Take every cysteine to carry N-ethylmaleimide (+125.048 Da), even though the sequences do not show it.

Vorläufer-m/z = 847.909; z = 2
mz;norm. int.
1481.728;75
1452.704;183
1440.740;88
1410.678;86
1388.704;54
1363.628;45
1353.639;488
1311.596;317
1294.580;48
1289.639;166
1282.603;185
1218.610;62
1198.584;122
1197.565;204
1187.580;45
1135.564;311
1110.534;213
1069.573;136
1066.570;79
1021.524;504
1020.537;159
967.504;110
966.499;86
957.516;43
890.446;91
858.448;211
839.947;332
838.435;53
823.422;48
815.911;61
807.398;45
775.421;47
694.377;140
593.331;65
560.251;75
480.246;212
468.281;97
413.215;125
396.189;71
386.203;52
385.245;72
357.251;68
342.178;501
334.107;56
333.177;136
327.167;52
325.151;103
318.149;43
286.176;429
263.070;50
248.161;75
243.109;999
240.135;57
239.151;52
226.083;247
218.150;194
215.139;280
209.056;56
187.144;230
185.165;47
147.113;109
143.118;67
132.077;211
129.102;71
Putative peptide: NQVAM(ox)NPTQ(deam)TIFDAK - 0.95
Modified residues: oxidation on M5 and deamidation on Q9 | Formula: C72H115N19O26S | Bond coverage: 12 of 14 | Protein match: Heat shock 70 kDa protein cognate 4 (Hsc70-4, P11147) | Protein positions: 57-71 | Organism: Drosophila melanogaster | Precursor neutral mass: 1693.803 Da
Assignments: 147.113 [y1], 218.150 [y2], 333.177 [y3], 480.246 [y4], 593.331 [y5], 694.377 [y6], 823.422 [y7], 1021.524 [y9], 1135.564 [y10], 1282.603 [y11], 1353.639 [y12], 1452.704 [y13], 243.109 [b2], 342.178 [b3], 413.215 [b4], 560.251 [b5], 129.102 [y1-H2O], 1218.610 [y11-CH4SO], 1289.639 [y12-CH4SO], 1388.704 [y13-CH4SO], 226.083 [b2-NH3], 325.151 [b3-NH3], 396.189 [b4-NH3], 1197.565 [b11-H2O], 815.911 [precursor-CH4SO++], 187.144 [int(TI-CO)], 215.139 [int(TI)], 318.149 [int(VAM(ox))]

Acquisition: The material is from Drosophila melanogaster. The sample: strain: S2R+; material: cells; silac mix: Hakai knockdown (heavy) vs lacZ control knockdown (light), forward. Protease used: trypsin. Instrument and fragmentation method: Q Exactive Plus, HCD.